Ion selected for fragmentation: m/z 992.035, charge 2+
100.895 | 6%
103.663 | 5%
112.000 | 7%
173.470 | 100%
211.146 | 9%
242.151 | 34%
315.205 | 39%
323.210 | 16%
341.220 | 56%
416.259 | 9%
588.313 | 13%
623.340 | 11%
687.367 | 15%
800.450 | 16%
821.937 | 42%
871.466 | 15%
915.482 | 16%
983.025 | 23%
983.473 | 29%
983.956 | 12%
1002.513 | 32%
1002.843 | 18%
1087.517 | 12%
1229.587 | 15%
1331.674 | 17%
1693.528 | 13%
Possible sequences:
- QLVPTIESISDLSADVPAK (0.90)
Chemical formula: C87H147N21O31
Share of listed intensity explained: 55%
From protein: But2 family protein But2 (but2, B6JZ24)
Location: 203-221
Protein's organism: Schizosaccharomyces japonicus
Observed mass: 1982.055 Da
Peak labels:
100.895 | 6% [?]
103.663 | 5% [?]
112.000 | 7% [?]
173.470 | 100% [?]
211.146 | 9% [?]
242.151 | 34% [b2]
315.205 | 39% [y3]
323.210 | 16% [b3-H2O]
341.220 | 56% [b3]
416.259 | 9% [?]
588.313 | 13% [?]
623.340 | 11% [?]
687.367 | 15% [y7]
800.450 | 16% [y8]
821.937 | 42% [y16^2]
871.466 | 15% [y17^2]
915.482 | 16% [y9]
983.025 | 23% [p-H2O^2]
983.473 | 29% [?]
983.956 | 12% [?]
1002.513 | 32% [y10]
1002.843 | 18% [?]
1087.517 | 12% [?]
1229.587 | 15% [?]
1331.674 | 17% [y13]
1693.528 | 13% [?]

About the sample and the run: Biological source: Schizosaccharomyces japonicus. Recorded for this sample: material: vegetative cells; genotype: Pab2-TurboID fusion; treatment: bait: Pab2-TurboID proximity labeling; extract: streptavidin enrichment of biotinylated proteins. Digestion of the proteins employed trypsin. Peptides were fragmented with HCD and the spectra were recorded on Orbitrap Fusion.